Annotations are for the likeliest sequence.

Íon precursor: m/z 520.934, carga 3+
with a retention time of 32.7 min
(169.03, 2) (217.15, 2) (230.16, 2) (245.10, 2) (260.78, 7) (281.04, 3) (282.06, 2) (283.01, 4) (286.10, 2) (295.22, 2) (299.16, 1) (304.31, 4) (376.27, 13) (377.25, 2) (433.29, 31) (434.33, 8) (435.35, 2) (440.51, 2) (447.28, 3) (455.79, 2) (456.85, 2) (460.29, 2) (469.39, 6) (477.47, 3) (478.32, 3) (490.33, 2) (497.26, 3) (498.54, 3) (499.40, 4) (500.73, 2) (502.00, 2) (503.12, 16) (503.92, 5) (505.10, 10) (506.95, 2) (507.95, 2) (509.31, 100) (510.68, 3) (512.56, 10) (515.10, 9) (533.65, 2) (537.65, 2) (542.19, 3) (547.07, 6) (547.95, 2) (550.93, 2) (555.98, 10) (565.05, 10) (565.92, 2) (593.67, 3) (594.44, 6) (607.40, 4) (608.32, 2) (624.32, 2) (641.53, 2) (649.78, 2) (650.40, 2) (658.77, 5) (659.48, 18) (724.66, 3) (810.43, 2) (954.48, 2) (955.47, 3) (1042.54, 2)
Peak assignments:
245.10,b2
260.78,y3²⁺
376.27,y1 or y6²⁺
433.29,y2
503.12,y3-NH3
512.56,b10-H2O²⁺
515.10,precursor-H2O³⁺
555.98,b11-H2O²⁺
565.05,b11²⁺
594.44,y10²⁺
607.40,y4
608.32,y4 13C
658.77,y11²⁺
724.66,y12²⁺
Candidates:
* LMELHGEGSSSGK[TMT6plex] | confident, 99%
Molecular formula: C62[13C]4H110N17[15N]O23S; Monoisotopic mass: 1559.7816 Da; Matched intensity: 34%; Bonds covered: 6 of 12; Organism: Homo sapiens; Observed mass: 1559.780 Da; Order taken from the database: L4-S9, G12-K13

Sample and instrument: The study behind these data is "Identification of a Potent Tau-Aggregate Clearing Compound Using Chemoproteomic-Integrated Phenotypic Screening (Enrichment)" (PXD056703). Sampled organism(s): Homo sapiens. Sample details: strain: SH-SY5Y; material: cell lysate; extract: streptavidin enrichment of probe-labelled proteins. Protein cleavage by trypsin. MS instrument: Orbitrap Fusion Lumos | fragmentation: CID. Expect fragment mass errors of up to 0.5 m/z.